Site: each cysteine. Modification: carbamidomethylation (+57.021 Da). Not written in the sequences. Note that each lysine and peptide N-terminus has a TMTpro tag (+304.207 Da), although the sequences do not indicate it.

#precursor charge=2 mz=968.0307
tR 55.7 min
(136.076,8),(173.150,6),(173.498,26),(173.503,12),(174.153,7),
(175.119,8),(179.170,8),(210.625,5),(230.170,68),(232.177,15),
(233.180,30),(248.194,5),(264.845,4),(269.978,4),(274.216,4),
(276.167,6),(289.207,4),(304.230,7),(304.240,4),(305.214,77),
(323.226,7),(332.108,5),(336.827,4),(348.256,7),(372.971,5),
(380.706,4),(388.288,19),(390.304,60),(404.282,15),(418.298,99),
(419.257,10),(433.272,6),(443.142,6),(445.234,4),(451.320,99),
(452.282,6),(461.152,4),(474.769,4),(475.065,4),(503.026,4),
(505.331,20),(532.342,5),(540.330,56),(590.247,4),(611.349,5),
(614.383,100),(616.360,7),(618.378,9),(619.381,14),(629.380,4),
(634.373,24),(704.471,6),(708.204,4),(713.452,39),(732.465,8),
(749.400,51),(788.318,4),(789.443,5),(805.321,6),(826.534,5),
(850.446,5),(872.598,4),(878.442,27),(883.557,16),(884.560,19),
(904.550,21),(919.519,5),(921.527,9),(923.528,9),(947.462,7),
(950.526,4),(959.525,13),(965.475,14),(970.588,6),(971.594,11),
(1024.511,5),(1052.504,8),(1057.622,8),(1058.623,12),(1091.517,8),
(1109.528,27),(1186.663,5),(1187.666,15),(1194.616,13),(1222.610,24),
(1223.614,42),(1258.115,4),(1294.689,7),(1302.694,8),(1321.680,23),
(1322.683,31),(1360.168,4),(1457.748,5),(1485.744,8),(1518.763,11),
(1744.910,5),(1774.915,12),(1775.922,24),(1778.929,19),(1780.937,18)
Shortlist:
- ISEDESSGLVYK 0.99
Modified residues: only the fixed ones; Molecular formula: C73[13C]14H141N15[15N]4O29; Mass error: -1.3 ppm; Share of listed intensity explained: 53%; Cleavages seen: 11 of 11; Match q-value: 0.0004; Protein match: Similar to CG31653-PA, isoform CRA_a (Bltp3b, A6IFS5); Location: 974-985
What each peak is:
  614.383 y2+
  418.298 b1+
  451.320 y1+
  305.214 whole tag
  390.304 a1+
  749.400 b4+
  713.452 y3+
  1322.683 b10+ iso1
  1109.528 b8+
  878.442 b5+
  634.373 b3+
  1222.610 b9+
  1321.680 b10+
  505.331 b2+
  883.557 y5+
  965.475 b6+
  959.525 prec-NH3++
  1194.616 a9+
  1091.517 b8-H2O+
  1052.504 b7+
  1057.622 y7+
  136.076 imm(Y)
  947.462 b6-H2O+
  616.360 b3-H2O+
  970.588 y6+
  1186.663 y8+
  850.446 a5+
  1024.511 a7+
  826.534 y4+
  332.108 int(SED)
  461.152 int(SEDE)

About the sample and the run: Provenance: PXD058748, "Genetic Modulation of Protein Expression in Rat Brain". organism=Rattus norvegicus. Sample details: material: whole brain. The digest was prepared with trypsin. The fragmentation method was HCD, and the measurements were made on Orbitrap Fusion.